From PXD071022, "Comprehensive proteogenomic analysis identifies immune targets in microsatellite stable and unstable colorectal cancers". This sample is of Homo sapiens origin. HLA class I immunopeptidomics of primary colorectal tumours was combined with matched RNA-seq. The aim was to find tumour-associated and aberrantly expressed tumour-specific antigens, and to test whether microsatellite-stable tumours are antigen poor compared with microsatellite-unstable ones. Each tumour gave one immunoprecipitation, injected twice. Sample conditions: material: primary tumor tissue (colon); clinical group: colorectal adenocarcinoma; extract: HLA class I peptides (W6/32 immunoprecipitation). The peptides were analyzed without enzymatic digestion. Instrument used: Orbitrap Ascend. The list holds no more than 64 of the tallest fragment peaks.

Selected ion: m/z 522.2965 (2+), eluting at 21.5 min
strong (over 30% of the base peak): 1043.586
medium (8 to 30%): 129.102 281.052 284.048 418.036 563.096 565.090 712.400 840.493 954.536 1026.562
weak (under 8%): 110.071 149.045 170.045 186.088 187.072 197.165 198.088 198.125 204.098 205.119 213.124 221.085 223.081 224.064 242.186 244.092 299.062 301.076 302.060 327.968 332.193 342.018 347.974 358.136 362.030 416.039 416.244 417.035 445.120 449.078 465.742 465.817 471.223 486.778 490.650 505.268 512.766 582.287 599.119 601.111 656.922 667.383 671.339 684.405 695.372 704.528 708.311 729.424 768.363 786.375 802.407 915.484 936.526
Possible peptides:
* KLNENIKNA (99%)
Modified residues: none | Precursor error: +1.3 ppm | Bond coverage: 5 of 8 | Protein match: Ribosome production factor 2 homolog (RPF2, Q9H7B2) | Residues: 25-33 | Taxon: Homo sapiens | Measured neutral mass: 1042.578 Da
Fragment assignments: y2-H2O at 186.088 | y2-NH3 at 187.072 | y2 at 204.098 | b2 at 242.186 | y3 at 332.193 | b5-NH3 at 582.287 | y6-NH3 at 671.339 | a6 at 684.405 | b6-NH3 at 695.372 | b6 at 712.400 | y7 at 802.407 | b7 at 840.493 | y8 at 915.484 | b8-H2O at 936.526 | b8 at 954.536 | parent at 1043.586